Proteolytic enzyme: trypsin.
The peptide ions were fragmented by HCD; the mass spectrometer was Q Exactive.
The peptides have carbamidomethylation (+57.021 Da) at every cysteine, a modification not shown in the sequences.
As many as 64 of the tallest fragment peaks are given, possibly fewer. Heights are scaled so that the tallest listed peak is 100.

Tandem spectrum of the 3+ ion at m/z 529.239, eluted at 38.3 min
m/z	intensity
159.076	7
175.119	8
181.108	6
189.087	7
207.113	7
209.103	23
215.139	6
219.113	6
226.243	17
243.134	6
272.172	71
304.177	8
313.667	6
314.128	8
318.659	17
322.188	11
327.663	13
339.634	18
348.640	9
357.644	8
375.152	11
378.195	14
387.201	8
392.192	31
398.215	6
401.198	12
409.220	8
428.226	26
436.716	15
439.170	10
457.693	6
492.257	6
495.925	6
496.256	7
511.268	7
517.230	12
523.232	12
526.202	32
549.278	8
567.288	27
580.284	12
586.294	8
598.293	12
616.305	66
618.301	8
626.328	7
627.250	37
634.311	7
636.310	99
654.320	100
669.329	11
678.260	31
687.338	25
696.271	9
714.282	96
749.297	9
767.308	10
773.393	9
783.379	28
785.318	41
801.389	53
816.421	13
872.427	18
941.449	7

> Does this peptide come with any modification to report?
Yes, it is modified: phosphorylation on S13.

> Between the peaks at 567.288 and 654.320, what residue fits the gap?
A residue mass of 87.032, that of serine (S), matches the observed gap of 87.032.

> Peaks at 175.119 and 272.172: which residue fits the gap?
The residue matching the gap of 97.053 is proline (P), residue mass 97.053.

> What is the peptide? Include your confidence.
HALSTGSFASTSS(+79.97)PR, 0.98

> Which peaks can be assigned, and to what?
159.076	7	int TG
175.119	8	y1
181.108	6	a2
189.087	7	int ST
207.113	7	unknown
209.103	23	b2
215.139	6	unknown
219.113	6	int FA
226.243	17	unknown
243.134	6	unknown
272.172	71	y2
304.177	8	b3-H2O
313.667	6	unknown
314.128	8	y5++
318.659	17	b7-H2O++
322.188	11	b3
327.663	13	b7++
339.634	18	unknown
348.640	9	y6-H2O++
357.644	8	y6++
375.152	11	unknown
378.195	14	unknown
387.201	8	unknown
392.192	31	b8-H2O++
398.215	6	unknown
401.198	12	b8++
409.220	8	b4
428.226	26	y4-H3PO4
436.716	15	b9++
439.170	10	y3
457.693	6	y8-H2O++
492.257	6	b5-H2O
495.925	6	unknown
496.256	7	unknown
511.268	7	unknown
517.230	12	unknown
523.232	12	precursor-H2O+++
526.202	32	y4
549.278	8	b6-H2O
567.288	27	b6
580.284	12	unknown
586.294	8	unknown
598.293	12	unknown
616.305	66	y6-H3PO4
618.301	8	unknown
626.328	7	a7
627.250	37	y5
634.311	7	unknown
636.310	99	b7-H2O
654.320	100	b7
669.329	11	unknown
678.260	31	unknown
687.338	25	y7-H3PO4
696.271	9	y6-H2O
714.282	96	y6
749.297	9	unknown
767.308	10	y7-H2O
773.393	9	a8
783.379	28	b8-H2O
785.318	41	y7
801.389	53	b8
816.421	13	unknown
872.427	18	b9
941.449	7	b10-H2O

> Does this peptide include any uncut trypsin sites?
The peptide contains none.